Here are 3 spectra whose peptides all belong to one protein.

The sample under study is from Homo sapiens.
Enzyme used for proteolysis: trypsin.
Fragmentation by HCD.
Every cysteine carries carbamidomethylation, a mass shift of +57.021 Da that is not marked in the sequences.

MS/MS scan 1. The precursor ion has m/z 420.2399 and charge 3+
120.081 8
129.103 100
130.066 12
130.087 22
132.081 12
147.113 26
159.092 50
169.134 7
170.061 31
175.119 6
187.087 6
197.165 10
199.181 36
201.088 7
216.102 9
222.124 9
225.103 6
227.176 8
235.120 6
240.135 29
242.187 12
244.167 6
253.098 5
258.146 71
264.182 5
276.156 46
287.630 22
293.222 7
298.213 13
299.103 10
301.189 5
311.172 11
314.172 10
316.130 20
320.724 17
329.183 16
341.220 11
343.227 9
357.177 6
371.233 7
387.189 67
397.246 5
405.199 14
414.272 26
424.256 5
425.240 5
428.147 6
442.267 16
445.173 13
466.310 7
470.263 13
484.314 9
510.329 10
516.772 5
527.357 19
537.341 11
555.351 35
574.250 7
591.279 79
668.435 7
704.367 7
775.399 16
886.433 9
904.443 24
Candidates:
1) LLKEAIWEEK (prob. 99%)
Peak identities: 129.103 y1-H2O, 591.279 y4, 258.146 y2-H2O, 387.189 y3-H2O, 159.092 Imm-W, 276.156 y2, 199.181 a2, 555.351 b5, 147.113 y1, 904.443 y7, 130.087 y1-NH3, 287.630 y4-NH3(2+), 316.130 int(WE), 527.357 a5, 775.399 y6, 329.183 int(KEA), 442.267 int(LKEA), 405.199 y3, 445.173 int(WEE), 242.187 int(LK), 311.172 int(KEA-H2O), 537.341 b5-H2O, 314.172 int(EAI), 484.314 b4, 886.433 y7-H2O, 227.176 b2, 169.134 b3-H2O(2+), 704.367 y5, 201.088 int(EA), 371.233 int(LKE), 574.250 y4-NH3, 668.435 b6, 516.772 y8(2+)

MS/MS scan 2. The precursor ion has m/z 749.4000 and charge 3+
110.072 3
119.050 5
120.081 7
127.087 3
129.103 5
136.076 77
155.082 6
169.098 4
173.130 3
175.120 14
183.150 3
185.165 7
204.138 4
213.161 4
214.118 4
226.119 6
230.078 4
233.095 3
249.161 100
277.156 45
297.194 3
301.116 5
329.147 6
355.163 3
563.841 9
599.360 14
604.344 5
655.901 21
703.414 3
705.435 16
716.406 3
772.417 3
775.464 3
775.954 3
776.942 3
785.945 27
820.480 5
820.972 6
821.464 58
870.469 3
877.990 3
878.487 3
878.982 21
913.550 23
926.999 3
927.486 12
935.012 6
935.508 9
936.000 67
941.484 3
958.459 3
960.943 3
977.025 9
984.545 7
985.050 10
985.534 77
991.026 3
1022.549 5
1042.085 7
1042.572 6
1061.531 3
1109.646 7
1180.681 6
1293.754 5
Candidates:
1) YLVN(deam)DACVLAGRPLVSASALR (prob. 90%)
Peak identities: 249.161 a2, 136.076 Imm-Y, 985.534 y19(2+), 936.000 y18(2+), 277.156 b2, 913.550 y9, 655.901 y13(2+), 705.435 y14(2+), 175.120 y1, 599.360 y12(2+), 927.486 y18-NH3(2+), 563.841 y11(2+), 977.025 y19-NH3(2+), 1109.646 y11-NH3, 1042.085 y20(2+), 185.165 int(LV-CO), 820.972 y16(2+), 1180.681 y12-NH3, 604.344 y6, 213.161 int(LV), 926.999 y18-H2O(2+), 878.487 y17(2+), 703.414 y7, 776.942 y15-NH3(2+)

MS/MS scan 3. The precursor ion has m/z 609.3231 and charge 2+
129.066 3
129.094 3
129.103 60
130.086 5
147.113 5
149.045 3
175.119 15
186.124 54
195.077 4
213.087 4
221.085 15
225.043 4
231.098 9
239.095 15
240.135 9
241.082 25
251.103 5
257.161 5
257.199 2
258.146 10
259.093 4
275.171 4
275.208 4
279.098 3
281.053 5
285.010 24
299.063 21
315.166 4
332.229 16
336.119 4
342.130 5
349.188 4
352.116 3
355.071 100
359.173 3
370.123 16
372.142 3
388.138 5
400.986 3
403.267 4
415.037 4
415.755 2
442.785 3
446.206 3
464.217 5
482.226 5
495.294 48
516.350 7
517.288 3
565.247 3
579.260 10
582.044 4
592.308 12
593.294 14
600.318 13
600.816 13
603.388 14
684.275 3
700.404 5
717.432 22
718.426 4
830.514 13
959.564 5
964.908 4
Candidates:
1) EEELNSLKQK (prob. 99%)
Peak identities: 129.103 y1-H2O, 241.082 b2-H2O, 717.432 y6, 370.123 b3-H2O, 603.388 y5, 830.514 y7, 600.816 prec-NH3(2+), 600.318 prec-H2O(2+), 258.146 y2-NH3, 231.098 a2, 516.350 y4, 700.404 y6-NH3, 147.113 y1, 257.161 y2-H2O, 388.138 b3, 959.564 y8, 130.086 y1-NH3, 259.093 b2, 275.171 y2, 403.267 y3, 315.166 int(LNS), 684.275 b6-H2O, 415.755 y7(2+)

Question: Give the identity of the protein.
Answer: Adenylyltransferase and sulfurtransferase MOCS3 (MOCS3, O95396).

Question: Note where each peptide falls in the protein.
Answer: EEELNSLKQK (18-27), YLVNDACVLAGRPLVSASALR (187-207), LLKEAIWEEK (388-397).

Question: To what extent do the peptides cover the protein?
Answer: The peptides cover 41 of the 460 residues, i.e. 9%.